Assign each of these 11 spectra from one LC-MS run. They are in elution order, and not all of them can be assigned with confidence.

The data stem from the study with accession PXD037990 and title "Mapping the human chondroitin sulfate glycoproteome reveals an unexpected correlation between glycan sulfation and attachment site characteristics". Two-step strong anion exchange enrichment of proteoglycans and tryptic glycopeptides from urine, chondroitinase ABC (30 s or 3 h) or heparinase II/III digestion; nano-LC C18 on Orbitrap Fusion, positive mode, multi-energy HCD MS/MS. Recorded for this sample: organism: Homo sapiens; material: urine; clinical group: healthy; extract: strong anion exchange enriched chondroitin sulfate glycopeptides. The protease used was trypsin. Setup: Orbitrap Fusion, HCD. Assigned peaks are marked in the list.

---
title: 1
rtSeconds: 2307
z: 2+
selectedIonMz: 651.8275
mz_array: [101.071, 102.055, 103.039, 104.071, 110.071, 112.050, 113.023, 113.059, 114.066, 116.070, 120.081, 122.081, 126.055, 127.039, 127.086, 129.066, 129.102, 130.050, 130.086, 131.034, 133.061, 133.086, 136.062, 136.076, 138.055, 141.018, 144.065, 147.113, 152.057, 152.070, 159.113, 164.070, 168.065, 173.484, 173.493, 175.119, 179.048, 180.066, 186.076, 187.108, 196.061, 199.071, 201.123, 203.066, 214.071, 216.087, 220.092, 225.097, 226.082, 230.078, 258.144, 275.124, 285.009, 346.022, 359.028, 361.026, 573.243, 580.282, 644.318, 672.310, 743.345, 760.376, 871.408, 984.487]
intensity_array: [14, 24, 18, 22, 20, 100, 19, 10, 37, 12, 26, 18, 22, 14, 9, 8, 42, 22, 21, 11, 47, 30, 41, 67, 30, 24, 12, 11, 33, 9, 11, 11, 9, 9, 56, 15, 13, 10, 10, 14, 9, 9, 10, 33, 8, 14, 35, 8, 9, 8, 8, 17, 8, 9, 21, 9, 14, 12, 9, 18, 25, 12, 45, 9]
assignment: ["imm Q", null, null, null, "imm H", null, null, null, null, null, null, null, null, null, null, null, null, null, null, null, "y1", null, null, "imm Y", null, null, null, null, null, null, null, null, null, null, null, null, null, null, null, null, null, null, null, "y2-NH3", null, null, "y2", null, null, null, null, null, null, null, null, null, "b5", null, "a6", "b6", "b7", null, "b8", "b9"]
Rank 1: YQSHGVAQIVSN [99%]
Modified residues: none | Termini: one end was not made by the enzyme

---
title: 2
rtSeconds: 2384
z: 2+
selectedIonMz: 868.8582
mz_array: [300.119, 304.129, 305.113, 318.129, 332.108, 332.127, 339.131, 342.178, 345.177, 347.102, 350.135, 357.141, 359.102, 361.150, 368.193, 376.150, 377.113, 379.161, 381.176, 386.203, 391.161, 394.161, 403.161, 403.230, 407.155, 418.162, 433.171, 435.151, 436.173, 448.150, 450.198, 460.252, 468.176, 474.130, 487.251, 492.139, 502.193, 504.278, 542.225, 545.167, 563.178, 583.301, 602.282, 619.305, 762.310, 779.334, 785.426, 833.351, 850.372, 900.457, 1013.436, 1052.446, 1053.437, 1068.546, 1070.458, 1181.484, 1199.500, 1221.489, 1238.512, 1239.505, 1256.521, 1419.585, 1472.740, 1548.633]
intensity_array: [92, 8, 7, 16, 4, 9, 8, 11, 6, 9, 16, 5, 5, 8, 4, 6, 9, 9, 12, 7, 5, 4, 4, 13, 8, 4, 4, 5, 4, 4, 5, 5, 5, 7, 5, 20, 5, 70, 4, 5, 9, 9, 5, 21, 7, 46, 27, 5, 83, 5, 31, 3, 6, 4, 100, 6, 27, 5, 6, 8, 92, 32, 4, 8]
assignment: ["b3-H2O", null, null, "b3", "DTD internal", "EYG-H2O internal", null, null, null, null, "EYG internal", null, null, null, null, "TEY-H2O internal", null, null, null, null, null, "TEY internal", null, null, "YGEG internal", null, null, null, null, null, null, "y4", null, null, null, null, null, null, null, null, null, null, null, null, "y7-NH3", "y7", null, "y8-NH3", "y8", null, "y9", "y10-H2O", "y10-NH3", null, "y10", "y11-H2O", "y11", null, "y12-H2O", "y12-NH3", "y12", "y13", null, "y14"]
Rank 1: STEYGEGYACDTDLRG [90%]

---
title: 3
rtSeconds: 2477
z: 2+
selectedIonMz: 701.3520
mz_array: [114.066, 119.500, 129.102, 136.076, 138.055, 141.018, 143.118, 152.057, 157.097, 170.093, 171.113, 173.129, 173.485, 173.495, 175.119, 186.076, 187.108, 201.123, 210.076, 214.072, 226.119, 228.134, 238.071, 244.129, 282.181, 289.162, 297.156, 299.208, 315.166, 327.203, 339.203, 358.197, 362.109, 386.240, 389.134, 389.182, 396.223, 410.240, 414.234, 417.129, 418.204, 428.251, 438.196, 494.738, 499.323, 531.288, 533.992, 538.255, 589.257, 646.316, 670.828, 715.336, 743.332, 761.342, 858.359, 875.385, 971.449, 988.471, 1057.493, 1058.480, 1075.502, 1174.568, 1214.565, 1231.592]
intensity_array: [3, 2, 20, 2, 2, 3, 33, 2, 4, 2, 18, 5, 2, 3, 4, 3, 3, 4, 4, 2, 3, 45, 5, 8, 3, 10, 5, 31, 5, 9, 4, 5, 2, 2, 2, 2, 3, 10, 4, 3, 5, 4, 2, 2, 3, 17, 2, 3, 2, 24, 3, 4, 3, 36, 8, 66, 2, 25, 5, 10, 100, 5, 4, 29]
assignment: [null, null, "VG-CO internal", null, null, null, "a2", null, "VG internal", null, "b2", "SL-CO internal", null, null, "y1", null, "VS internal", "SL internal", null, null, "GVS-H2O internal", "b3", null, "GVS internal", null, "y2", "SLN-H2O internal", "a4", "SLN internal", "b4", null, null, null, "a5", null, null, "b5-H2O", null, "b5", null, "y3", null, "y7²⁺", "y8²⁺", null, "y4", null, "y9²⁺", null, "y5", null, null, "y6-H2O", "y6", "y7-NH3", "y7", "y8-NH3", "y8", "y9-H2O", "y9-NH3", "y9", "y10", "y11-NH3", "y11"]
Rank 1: AVGVSLNN[+0.9840]DLENR [98%]
Modified residues: deamidation on N8

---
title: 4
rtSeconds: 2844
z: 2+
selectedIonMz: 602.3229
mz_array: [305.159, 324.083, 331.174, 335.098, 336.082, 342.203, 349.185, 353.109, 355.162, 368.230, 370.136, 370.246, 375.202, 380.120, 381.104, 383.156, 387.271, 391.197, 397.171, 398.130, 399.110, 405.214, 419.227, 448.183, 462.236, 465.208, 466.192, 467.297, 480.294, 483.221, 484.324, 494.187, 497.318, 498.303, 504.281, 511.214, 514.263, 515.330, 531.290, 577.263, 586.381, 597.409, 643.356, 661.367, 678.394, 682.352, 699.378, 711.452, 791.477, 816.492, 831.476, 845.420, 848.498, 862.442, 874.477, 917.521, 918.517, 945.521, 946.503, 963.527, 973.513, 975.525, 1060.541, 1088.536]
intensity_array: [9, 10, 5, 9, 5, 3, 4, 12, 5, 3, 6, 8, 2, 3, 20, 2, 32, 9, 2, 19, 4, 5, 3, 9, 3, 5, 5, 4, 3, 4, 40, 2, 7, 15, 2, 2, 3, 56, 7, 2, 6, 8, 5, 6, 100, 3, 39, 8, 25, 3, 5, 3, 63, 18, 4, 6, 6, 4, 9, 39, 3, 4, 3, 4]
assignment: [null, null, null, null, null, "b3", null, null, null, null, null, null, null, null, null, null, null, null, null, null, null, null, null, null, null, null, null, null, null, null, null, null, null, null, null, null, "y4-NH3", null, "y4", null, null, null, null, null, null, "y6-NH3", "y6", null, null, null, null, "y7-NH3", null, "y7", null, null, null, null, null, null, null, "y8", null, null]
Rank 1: DLIYPANLER [80%]

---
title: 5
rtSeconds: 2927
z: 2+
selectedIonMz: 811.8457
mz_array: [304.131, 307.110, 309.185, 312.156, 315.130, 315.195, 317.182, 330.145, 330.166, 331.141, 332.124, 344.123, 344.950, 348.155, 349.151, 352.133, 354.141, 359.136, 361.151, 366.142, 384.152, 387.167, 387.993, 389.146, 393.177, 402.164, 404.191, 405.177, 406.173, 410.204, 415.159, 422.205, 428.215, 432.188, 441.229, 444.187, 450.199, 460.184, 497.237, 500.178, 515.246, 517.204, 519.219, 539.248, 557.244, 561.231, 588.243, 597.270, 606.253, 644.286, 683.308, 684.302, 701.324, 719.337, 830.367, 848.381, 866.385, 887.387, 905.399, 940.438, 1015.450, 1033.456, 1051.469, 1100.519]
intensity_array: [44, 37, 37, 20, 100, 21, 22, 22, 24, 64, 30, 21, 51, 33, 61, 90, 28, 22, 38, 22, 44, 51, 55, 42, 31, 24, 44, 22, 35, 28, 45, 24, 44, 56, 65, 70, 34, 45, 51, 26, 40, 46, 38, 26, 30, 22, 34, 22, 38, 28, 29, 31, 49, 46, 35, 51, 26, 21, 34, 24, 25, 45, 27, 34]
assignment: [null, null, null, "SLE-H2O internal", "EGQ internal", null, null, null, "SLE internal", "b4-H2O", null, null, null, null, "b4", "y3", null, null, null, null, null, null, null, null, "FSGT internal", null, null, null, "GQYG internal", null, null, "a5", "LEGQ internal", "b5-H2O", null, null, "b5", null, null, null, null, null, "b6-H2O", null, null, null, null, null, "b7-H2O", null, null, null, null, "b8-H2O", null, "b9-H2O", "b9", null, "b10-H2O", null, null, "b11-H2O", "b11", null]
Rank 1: GFSGTSSLEGQYGMMA [90%]
Modified residues: none | Termini: one end was not made by the enzyme

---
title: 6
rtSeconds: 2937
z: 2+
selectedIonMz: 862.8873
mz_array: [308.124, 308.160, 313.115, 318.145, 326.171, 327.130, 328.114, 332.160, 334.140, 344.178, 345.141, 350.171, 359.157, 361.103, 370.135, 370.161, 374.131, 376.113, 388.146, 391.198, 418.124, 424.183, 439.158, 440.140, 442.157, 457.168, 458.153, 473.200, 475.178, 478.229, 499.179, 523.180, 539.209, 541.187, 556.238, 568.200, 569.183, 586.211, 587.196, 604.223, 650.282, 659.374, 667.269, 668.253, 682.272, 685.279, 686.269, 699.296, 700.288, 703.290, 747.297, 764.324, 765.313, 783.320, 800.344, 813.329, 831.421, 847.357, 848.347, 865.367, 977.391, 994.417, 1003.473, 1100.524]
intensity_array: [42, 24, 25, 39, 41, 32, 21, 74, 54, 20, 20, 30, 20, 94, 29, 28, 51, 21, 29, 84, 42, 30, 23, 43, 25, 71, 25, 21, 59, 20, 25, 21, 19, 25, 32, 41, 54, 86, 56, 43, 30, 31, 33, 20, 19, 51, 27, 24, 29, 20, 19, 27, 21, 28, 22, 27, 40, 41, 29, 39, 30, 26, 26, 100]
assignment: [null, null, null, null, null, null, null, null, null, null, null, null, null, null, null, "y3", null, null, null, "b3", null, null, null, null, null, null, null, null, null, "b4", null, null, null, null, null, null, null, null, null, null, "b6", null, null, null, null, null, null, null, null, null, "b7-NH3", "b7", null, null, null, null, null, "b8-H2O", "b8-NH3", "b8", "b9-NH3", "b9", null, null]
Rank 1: YQVSGDNTELTFTSY [99%]
Modified residues: none | Termini: one end was not made by the enzyme

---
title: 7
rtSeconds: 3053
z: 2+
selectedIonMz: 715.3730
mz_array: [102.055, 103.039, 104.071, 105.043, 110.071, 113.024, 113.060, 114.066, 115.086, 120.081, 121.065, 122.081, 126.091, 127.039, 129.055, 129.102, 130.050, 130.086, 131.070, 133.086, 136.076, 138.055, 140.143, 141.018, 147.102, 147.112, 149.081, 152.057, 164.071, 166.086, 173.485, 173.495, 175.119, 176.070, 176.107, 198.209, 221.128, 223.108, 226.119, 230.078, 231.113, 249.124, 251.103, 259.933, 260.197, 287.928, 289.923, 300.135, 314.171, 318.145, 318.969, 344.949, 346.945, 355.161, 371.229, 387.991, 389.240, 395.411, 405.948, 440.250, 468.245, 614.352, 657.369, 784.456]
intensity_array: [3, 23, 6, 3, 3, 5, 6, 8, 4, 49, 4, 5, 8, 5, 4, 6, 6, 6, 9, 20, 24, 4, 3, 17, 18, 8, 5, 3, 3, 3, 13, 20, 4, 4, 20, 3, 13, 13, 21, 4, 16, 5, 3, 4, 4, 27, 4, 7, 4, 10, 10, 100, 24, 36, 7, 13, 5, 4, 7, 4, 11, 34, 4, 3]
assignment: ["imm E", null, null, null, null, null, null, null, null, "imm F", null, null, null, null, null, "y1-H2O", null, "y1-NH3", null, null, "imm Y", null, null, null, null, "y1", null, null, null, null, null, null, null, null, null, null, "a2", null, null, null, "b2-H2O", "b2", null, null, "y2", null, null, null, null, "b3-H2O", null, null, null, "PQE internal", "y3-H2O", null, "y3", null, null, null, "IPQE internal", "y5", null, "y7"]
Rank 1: FTSYFGIPQEIK [99%]
Modified residues: none | Termini: one end was not made by the enzyme

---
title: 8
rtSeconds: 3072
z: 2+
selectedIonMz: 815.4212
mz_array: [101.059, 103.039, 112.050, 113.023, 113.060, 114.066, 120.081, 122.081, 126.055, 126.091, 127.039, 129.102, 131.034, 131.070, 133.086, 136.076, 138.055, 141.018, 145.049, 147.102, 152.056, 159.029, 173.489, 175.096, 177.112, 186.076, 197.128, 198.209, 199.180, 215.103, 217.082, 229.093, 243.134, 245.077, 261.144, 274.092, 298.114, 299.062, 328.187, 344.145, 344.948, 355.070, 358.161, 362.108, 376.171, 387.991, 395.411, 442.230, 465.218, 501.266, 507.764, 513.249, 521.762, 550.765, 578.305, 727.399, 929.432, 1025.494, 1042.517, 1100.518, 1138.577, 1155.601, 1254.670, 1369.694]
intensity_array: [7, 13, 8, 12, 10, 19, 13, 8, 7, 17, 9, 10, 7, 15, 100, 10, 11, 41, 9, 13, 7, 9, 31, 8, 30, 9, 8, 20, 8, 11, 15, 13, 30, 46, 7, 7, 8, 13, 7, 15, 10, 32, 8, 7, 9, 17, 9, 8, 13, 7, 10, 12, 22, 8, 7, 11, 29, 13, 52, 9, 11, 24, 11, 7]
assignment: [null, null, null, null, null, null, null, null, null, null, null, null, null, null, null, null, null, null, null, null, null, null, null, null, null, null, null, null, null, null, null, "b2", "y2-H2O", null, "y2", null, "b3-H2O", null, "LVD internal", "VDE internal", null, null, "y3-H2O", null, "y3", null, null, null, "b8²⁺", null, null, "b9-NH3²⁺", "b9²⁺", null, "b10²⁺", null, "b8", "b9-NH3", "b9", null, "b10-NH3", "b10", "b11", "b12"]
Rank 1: NNSLKEENLLVDEI [90%]
Modified residues: none | Termini: one end was not made by the enzyme

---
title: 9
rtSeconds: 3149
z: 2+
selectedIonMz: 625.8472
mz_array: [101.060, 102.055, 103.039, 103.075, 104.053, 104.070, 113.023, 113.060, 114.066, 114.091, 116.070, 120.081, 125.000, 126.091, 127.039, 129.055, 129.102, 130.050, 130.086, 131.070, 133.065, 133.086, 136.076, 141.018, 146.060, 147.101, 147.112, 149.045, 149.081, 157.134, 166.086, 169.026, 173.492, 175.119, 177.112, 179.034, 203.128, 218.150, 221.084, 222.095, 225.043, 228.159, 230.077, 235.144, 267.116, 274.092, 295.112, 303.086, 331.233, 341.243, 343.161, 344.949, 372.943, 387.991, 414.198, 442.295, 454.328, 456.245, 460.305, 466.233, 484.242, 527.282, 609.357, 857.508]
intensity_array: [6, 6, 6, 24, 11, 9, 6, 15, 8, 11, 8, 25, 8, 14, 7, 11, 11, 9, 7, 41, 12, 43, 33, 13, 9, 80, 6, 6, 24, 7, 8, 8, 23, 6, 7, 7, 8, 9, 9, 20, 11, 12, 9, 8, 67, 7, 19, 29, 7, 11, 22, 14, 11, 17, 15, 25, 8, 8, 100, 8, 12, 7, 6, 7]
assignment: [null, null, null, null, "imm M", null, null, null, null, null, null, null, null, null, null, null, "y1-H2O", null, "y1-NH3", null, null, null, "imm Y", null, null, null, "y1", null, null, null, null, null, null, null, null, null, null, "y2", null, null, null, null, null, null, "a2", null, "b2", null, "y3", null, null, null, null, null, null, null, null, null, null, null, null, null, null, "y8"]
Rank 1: MYVAINDLLAK [60%]

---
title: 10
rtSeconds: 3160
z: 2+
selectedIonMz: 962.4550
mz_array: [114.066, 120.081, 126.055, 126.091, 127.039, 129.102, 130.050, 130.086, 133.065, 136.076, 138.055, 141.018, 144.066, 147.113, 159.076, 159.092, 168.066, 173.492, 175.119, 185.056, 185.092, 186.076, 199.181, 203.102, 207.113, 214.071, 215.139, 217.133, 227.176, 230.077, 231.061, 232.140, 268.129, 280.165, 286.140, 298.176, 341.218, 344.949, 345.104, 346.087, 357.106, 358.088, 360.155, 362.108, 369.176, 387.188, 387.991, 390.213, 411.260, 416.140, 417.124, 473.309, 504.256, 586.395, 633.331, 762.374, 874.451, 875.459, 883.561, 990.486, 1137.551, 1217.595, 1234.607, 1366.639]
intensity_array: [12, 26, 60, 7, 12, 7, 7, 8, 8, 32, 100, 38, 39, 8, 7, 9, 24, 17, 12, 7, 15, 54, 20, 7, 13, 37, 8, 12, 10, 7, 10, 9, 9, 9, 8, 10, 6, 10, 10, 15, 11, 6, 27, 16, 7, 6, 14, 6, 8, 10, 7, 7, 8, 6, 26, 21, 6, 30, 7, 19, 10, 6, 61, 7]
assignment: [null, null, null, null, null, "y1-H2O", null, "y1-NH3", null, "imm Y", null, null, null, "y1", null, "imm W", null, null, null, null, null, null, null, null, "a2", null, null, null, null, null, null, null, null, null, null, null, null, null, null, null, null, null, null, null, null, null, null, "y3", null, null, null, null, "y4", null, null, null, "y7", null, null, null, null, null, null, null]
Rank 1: AYNDGQSNTVAWLNGWK [55%]

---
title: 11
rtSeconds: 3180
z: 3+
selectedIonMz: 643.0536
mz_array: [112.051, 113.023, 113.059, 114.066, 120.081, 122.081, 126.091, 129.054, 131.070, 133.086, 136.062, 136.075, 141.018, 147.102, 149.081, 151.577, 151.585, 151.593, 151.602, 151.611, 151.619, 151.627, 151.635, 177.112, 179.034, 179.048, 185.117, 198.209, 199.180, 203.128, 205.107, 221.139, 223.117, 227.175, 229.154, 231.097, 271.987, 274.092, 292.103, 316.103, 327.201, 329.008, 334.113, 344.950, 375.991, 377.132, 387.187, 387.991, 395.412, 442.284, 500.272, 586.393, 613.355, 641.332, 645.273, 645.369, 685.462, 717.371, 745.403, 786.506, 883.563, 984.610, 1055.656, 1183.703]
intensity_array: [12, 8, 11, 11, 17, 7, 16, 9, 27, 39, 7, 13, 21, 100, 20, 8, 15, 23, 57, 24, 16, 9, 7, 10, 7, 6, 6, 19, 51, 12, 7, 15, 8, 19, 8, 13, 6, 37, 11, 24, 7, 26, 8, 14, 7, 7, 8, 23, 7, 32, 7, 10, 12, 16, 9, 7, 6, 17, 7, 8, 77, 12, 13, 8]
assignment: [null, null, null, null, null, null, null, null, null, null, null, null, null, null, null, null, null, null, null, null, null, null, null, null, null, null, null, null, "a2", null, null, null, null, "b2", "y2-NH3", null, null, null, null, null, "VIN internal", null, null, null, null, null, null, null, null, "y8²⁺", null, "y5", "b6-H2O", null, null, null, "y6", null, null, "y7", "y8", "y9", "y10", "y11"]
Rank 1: LITTTTIQATPTVINLVK [90%]
Modified residues: none | Termini: one end was not made by the enzyme